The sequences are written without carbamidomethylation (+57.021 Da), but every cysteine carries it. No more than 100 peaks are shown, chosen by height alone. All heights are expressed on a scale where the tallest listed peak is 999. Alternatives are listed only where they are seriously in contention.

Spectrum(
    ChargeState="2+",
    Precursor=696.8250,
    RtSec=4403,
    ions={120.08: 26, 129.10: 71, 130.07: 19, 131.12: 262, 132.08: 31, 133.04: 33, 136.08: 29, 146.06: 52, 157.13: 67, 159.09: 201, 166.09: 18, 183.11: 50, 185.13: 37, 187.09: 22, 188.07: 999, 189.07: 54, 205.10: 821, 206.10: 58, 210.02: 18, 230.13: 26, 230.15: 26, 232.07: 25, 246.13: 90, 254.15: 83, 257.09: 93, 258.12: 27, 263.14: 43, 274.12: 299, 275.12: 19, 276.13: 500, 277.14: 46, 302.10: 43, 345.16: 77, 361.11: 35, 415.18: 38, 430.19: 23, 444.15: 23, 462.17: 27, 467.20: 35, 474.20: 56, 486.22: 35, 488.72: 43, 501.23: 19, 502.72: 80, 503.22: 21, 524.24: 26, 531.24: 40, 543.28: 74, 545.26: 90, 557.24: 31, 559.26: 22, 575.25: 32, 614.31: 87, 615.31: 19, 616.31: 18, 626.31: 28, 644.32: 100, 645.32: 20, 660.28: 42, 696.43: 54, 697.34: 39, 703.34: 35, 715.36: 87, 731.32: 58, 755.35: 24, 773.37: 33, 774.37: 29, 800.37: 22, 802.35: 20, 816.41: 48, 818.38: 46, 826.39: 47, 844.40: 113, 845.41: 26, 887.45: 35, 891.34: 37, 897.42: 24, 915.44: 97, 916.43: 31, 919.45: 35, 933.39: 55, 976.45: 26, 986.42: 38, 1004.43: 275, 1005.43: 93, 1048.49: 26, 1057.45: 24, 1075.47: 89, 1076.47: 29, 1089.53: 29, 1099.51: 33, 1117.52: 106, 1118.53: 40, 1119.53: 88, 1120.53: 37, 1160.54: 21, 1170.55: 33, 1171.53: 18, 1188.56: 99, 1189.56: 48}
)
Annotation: 133.04 = immonium C(cam); 157.13 = internal-AL-CO; 159.09 = immonium W; 185.13 = internal-AL; 187.09 = y1-H2O; 205.10 = y1; 206.10 = y1 M+1; 230.15 = internal-TK; 232.07 = internal-CA; 246.13 = a2; 258.12 = y2-H2O; 274.12 = b2; 275.12 = b2 M+1; 276.13 = y2; 277.14 = y2 M+1; 302.10 = internal-DDA; 345.16 = b3; 361.11 = internal-CAE; 415.18 = internal-DDAL; 430.19 = internal-KDDA; 462.17 = internal-CAET; 467.20 = b8++; 474.20 = b4; 502.72 = b9++; 503.22 = b9++ M+1; 557.24 = b5-H2O; 559.26 = b10++; 575.25 = b5; 703.34 = b6; 919.45 = y8; 933.39 = b8; 986.42 = b9-H2O; 1004.43 = b9; 1005.43 = b9 M+1; 1048.49 = y9; 1099.51 = b10-H2O; 1117.52 = b10; 1118.53 = b10 M+1; 1119.53 = y10; 1120.53 = y10 M+1; 1171.53 = b11-NH3; 1188.56 = b11; 1189.56 = b11 M+1
Possible sequences:
1) LCAETKDDALAW	very strong
Modifications: only the fixed ones; Chemical formula: C60H93N15O21S; Monoisotopic mass: 1391.6391 Da; Bonds covered: 9 of 11; Protein: Pleckstrin homology domain-containing family B member 1 (PLEKHB1, Q9UF11); Location: 108-119; Organism: Homo sapiens; Cleavage: one end was not made by the enzyme; Order taken from the database: L1-C2

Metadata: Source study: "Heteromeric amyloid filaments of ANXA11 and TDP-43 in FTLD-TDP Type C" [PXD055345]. The biological source of the sample is Homo sapiens. Experimental condition: material: prefrontal cortex, sarkosyl-insoluble filament extract; clinical group: FTLD-TDP type C; extract: sarkosyl-insoluble, chymotrypsin digest; fraction: 1. Proteins were subjected to digestion with chymotrypsin. Instrument: Q Exactive Plus, HCD.